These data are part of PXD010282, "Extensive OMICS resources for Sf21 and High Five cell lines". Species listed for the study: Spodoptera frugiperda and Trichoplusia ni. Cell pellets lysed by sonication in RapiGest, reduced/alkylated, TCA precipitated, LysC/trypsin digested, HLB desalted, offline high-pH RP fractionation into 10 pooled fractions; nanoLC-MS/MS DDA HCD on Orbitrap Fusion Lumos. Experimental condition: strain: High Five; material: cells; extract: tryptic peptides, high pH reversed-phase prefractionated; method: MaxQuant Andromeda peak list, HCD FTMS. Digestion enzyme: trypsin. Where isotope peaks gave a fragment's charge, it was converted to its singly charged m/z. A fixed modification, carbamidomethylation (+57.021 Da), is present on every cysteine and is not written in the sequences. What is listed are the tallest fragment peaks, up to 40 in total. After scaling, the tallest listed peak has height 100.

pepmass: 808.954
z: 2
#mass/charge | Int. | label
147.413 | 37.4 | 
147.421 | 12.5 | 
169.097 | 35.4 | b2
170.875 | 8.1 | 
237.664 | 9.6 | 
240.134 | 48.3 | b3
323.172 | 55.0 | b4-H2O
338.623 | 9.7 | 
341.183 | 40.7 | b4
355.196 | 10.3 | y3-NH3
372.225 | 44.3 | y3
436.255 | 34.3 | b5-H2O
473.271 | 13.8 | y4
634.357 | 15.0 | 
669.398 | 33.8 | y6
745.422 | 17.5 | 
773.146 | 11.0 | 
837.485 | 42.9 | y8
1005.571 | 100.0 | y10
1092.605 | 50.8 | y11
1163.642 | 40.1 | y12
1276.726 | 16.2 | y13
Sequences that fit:
  PAATIASPAPAPVTPQK: confident
Elemental formula: C73H121N19O22 | Monoisotopic mass: 1615.8934 Da | Cleavages seen: 10 of 16 | From protein: Host cell factor 1 (LOC113499867, A0A7E5W6G8) | Protein positions: 443-459 | Protein's organism: Trichoplusia ni | Measured neutral mass: 1615.893 Da | Order not shown by the fragments: P1-A2, P8-A9, P10-A11, P12-V13, P15-K17